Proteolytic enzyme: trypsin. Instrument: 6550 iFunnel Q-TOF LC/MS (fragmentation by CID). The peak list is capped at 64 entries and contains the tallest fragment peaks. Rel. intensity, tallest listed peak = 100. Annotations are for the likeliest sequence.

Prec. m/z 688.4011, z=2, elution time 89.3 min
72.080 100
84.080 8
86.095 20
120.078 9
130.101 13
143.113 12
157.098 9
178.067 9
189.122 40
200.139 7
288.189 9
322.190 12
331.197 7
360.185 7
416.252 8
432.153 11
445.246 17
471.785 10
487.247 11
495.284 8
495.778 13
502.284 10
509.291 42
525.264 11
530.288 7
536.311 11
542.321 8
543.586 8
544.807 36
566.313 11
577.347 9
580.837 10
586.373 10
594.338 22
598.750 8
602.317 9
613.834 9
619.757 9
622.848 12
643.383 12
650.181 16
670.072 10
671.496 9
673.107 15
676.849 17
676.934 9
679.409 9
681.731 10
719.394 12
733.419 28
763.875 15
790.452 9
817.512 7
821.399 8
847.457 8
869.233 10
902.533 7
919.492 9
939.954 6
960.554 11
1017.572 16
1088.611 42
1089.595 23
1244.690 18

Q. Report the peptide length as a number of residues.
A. A total of 15 residues.

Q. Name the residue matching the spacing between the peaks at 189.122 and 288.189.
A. Gap of 99.067 observed, consistent with residue mass 99.068 for valine (V).

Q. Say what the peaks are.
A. y2 +GL 189.122 | y3 +V 288.189 | y5 +GA 416.252 | y8 +FGL 733.419 | b4 360.185 | b6 +VA 530.288 | b7 +I 643.383 | b7 2+ 322.190 | b8 +F 790.452 | b9 +G 847.457 | b10 +L 960.554 | b11 +G 1017.572 | b11 2+ 509.291 | b12 +A 1088.611 | b12 2+ 544.807 | b13 2+ +V 594.338 | b14 +G 1244.690 | b14 2+ 622.848 | b14-H2O 2+ 613.834 | int. VG 157.098 | imm V 72.080 | imm K-NH3 84.080 | imm L/I 86.095 | imm F 120.078

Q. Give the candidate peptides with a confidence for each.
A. KGSSVAIFGLGAVGL (almost certain)

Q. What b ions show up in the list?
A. b4, b6, b7, b8, b9, b10, b11, b12, b13 and b14.